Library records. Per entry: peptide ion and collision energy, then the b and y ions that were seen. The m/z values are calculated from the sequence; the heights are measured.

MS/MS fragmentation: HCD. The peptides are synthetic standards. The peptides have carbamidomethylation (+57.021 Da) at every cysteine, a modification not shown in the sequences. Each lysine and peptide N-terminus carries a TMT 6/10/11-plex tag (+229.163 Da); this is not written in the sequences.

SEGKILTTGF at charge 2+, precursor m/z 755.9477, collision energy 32
166.086   0.04 <y(1)>
223.108   0.04 <y(2)>
317.202   0.10 <b(1)>
324.155   0.04 <y(3)>
425.203   0.03 <y(4)>
446.245   0.19 <b(2)>
487.308   0.46 <b(5)²⁺>
503.266   0.03 <b(3)>
538.287   0.01 <y(5)>
543.850   1.00 <b(6)²⁺>
594.374   0.92 <b(7)²⁺>
644.897   0.69 <b(8)²⁺>
673.408   0.61 <b(9)²⁺>
860.524   0.11 <b(4)>
973.608   0.11 <b(5)>
1008.629   0.02 <y(7)>
1065.651   0.20 <y(8)>
1086.692   0.10 <b(6)>
1187.740   0.04 <b(7)>
1194.693   0.08 <y(9)>

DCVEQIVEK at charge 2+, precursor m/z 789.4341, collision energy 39
345.197   0.73 <b(1)>
376.276   0.88 <y(1)>
505.228   0.71 <b(2)>
505.318   0.50 <y(2)>
604.296   0.33 <b(3)>
604.387   0.47 <y(3)>
717.471   0.25 <y(4)>
733.339   0.68 <b(4)>
845.529   0.15 <y(5)>
861.397   1.00 <b(5)>
974.481   0.41 <b(6)>
1073.550   0.18 <b(7)>
1202.592   0.11 <b(8)>
1233.671   0.06 <y(8)>

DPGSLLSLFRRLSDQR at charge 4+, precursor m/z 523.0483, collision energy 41
175.119   0.10 <y(1)>
303.178   1.00 <y(2)>
345.197   0.39 <b(1)>
387.714   0.01 <y(6)²⁺>
426.574   0.01 <y(10)³⁺>
442.250   0.02 <b(2)>
464.269   0.02 <y(11)³⁺>
491.291   0.02 <b(11)³⁺>
499.271   0.14 <b(3)>
505.237   0.02 <y(4)>
557.996   0.01 <b(13)³⁺>
582.332   0.22 <y(15)³⁺>
586.303   0.39 <b(4)>
596.339   0.41 <b(14)³⁺>
639.025   0.01 <b(15)³⁺>
639.357   0.07 <y(10)²⁺>
695.899   0.03 <y(11)²⁺>
699.387   0.15 <b(5)>
795.957   0.01 <y(13)²⁺>
824.468   0.01 <y(14)²⁺>

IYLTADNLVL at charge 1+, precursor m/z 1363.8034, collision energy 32
343.254   0.67 <b(1)>
506.318   0.89 <b(2)>
619.402   0.80 <b(3)>
720.449   0.65 <b(4)>
791.486   0.26 <b(5)>
906.513   1.00 <b(6)>
1020.556   0.91 <b(7)>
1133.640   0.70 <b(8)>
1232.709   0.33 <b(9)>

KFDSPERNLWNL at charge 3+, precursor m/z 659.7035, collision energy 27
425.265   1.00 <b(3)²⁺>
468.781   0.10 <b(4)²⁺>
866.483   0.10 <b(10)²⁺>
1128.580   0.30 <y(9)>

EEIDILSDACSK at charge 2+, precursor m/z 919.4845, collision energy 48
359.213   0.68 <b(1)>
376.276   0.16 <y(1)>
463.308   0.13 <y(2)>
488.255   0.76 <b(2)>
601.339   0.15 <b(3)>
623.338   0.07 <y(3)>
694.376   0.10 <y(4)>
716.366   1.00 <b(4)>
809.402   0.01 <y(5)>
829.450   0.09 <b(5)>
896.435   0.03 <y(6)>
942.535   0.02 <b(6)>
1009.519   0.02 <y(7)>
1144.594   0.02 <b(8)>

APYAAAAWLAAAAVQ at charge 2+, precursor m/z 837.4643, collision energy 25
147.076   0.47 <y(1)>
159.095   0.47 <immonium W>
246.145   0.67 <y(2)>
301.207   0.07 <b(1)>
317.182   0.20 <y(3)>
388.219   0.13 <y(4)>
459.256   0.07 <y(5)>
703.398   0.07 <b(5)>
774.435   0.20 <b(6)>
845.472   1.00 <b(7)>
1031.551   0.40 <b(8)>
1144.635   0.27 <b(9)>
1215.672   0.27 <b(10)>
1286.709   0.27 <b(11)>
1357.747   0.27 <b(12)>
1428.784   0.27 <b(13)>

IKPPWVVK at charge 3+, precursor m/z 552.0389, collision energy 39
343.254   0.38 <b(1)>
350.760   1.00 <b(2)²⁺>
376.276   0.52 <y(1)>
399.286   0.20 <b(3)²⁺>
429.276   0.07 <y(5)²⁺>
447.812   0.02 <b(4)²⁺>
475.344   0.62 <y(2)>
477.802   0.41 <y(6)²⁺>
540.852   0.64 <b(5)²⁺>
574.413   0.43 <y(3)>
590.386   0.39 <b(6)²⁺>
639.921   0.12 <b(7)²⁺>
656.431   0.28 <y(7)²⁺>
700.512   0.18 <b(2)>
760.492   0.11 <y(4)>
857.545   0.17 <y(5)>
954.597   0.36 <y(6)>
1080.697   0.02 <b(5)>
1179.765   0.02 <b(6)>
1278.834   0.01 <b(7)>

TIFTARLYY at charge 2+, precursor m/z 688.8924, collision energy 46
182.081   0.10 <y(1)>
331.218   0.87 <b(1)>
345.145   0.13 <y(2)>
444.302   1.00 <b(2)>
458.229   0.02 <y(3)>
460.282   0.13 <b(6)²⁺>
591.370   0.82 <b(3)>
614.330   0.06 <y(4)>
685.367   0.08 <y(5)>
692.418   0.64 <b(4)>
763.455   0.27 <b(5)>
786.414   0.06 <y(6)>
933.483   0.08 <y(7)>
1046.567   0.06 <y(8)>

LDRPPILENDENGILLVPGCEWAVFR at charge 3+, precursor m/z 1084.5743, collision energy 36
175.119   0.06 <y(1)>
322.187   0.03 <y(2)>
343.254   0.02 <b(1)>
421.256   0.02 <y(3)>
458.281   0.07 <b(2)>
461.290   0.01 <b(6)²⁺>
492.293   0.03 <y(4)>
517.832   0.02 <b(7)²⁺>
561.263   0.11 <y(9)²⁺>
582.353   0.04 <b(8)²⁺>
610.798   0.01 <y(10)²⁺>
614.382   0.11 <b(3)>
639.374   0.03 <b(9)²⁺>
678.372   0.09 <y(5)>
696.888   0.29 <b(10)²⁺>
761.409   0.10 <b(11)²⁺>
807.415   0.03 <y(6)>
818.431   0.17 <b(12)²⁺>
846.941   0.77 <b(13)²⁺>
903.483   0.54 <b(14)²⁺>
921.572   0.02 <b(6)>
960.025   0.44 <b(15)²⁺>
967.445   0.03 <y(7)>
1016.567   0.14 <b(16)²⁺>
1024.467   0.10 <y(8)>
1034.656   0.02 <b(7)>
1066.102   0.03 <b(17)²⁺>
1121.520   1.00 <y(9)>
1163.699   0.02 <b(8)>
1220.588   0.20 <y(10)>
1277.741   0.01 <b(9)>
1333.672   0.16 <y(11)>
1392.768   0.03 <b(10)>
1446.756   0.14 <y(12)>
1521.811   0.02 <b(11)>
1559.840   0.01 <y(13)>
1616.862   0.02 <y(14)>
1635.854   0.01 <b(12)>
1692.875   0.03 <b(13)>
1805.959   0.01 <b(14)>

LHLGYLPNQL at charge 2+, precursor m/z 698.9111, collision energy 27
260.160   0.14 <y(2)>
343.254   0.02 <b(1)>
374.203   0.04 <y(3)>
407.245   0.13 <b(5)²⁺>
463.787   0.25 <b(6)²⁺>
471.256   1.00 <y(4)>
480.313   0.07 <b(2)>
512.313   0.05 <b(7)²⁺>
569.335   0.18 <b(8)²⁺>
584.340   0.12 <y(5)>
593.397   0.07 <b(3)>
633.364   0.50 <b(9)²⁺>
650.419   0.05 <b(4)>
813.482   0.22 <b(5)>
926.566   0.78 <b(6)>
1137.662   0.06 <b(8)>

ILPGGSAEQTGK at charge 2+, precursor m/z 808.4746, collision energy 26
343.254   0.49 <b(1)>
376.276   0.05 <y(1)>
433.297   0.09 <y(2)>
456.338   1.00 <b(2)>
534.345   0.07 <y(3)>
553.391   0.02 <b(3)>
580.809   0.17 <y(10)²⁺>
610.413   0.03 <b(4)>
637.351   0.18 <y(11)²⁺>
662.403   0.08 <y(4)>
667.434   0.02 <b(5)>
754.466   0.02 <b(6)>
791.446   0.05 <y(5)>
825.503   0.03 <b(7)>
862.483   0.03 <y(6)>
949.515   0.03 <y(7)>
954.546   0.05 <b(8)>
1063.558   0.06 <y(9)>
1082.604   0.04 <b(9)>
1160.611   0.96 <y(10)>
1183.652   0.02 <b(10)>
1240.673   0.01 <b(11)>
1273.695   0.25 <y(11)>